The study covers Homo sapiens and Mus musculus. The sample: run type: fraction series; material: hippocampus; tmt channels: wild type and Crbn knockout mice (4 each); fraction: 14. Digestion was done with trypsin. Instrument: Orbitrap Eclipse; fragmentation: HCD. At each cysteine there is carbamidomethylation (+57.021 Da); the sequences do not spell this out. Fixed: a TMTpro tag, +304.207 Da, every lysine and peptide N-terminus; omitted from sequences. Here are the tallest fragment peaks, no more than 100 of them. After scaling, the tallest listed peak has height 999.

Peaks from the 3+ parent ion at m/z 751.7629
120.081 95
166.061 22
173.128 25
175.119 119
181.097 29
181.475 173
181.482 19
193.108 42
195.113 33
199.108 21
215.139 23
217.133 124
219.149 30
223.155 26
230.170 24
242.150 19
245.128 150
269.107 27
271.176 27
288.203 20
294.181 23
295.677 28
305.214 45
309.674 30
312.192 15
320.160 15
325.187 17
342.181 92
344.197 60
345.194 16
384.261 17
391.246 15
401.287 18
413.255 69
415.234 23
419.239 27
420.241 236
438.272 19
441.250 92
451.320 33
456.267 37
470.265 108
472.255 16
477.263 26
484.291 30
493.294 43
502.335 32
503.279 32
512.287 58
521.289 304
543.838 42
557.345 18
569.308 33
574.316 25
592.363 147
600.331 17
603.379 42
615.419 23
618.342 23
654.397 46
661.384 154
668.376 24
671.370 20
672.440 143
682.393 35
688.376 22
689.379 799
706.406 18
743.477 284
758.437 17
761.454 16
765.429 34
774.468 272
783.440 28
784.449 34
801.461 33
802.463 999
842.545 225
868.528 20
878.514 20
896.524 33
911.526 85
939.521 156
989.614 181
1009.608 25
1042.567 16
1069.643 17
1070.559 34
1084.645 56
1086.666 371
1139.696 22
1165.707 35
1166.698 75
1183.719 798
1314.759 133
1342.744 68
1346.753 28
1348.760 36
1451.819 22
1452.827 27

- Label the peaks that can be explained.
  175.119 (y1) | 288.203 (y2) | 401.287 (y3) | 502.335 (y4) | 615.419 (y5) | 672.440 (y6) | 743.477 (y7) | 842.545 (y8) | 989.614 (y9) | 1086.666 (y10) | 543.838 (y10^2) | 1183.719 (y11) | 592.363 (y11^2) | 1314.759 (y12) | 1451.819 (y13) | 420.241 (b1) | 521.289 (b2) | 618.342 (b3) | 689.379 (b4) | 802.463 (b5) | 939.521 (b6) | 470.265 (b6^2) | 1070.559 (b7) | 271.176 (y2-NH3) | 384.261 (y3-NH3) | 1069.643 (y10-NH3) | 1165.707 (y11-H2O) | 1166.698 (y11-NH3) | 503.279 (b2-H2O) | 600.331 (b3-H2O) | 671.370 (b4-H2O) | 784.449 (b5-H2O) | 493.294 (a2) | 661.384 (a4) | 774.468 (a5) | 911.526 (a6) | 1042.567 (a7) | 181.097 (int. TP-H2O) | 195.113 (int. PP) | 199.108 (int. TP) | 215.139 (int. LT) | 217.133 (int. PF-CO) | 242.150 (int. AGL) | 245.128 (int. PF) | 269.107 (int. HM) | 342.181 (int. PPF) | 344.197 (int. PFV) | 415.234 (int. PFVA) | 419.239 (int. PALH) | 441.250 (int. PPFV) | 472.255 (int. PFVAG) | 512.287 (int. PPFVA) | 569.308 (int. PPFVAG) | 120.081 (F immonium) | 305.214 (tag ion) | 1452.827 (y13 13C)

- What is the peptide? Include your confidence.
  DTPALHMPPFVAGLTLLR, probability 0.99

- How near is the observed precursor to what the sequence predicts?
  m/z (calc) = 751.7631; error = -0.3 ppm.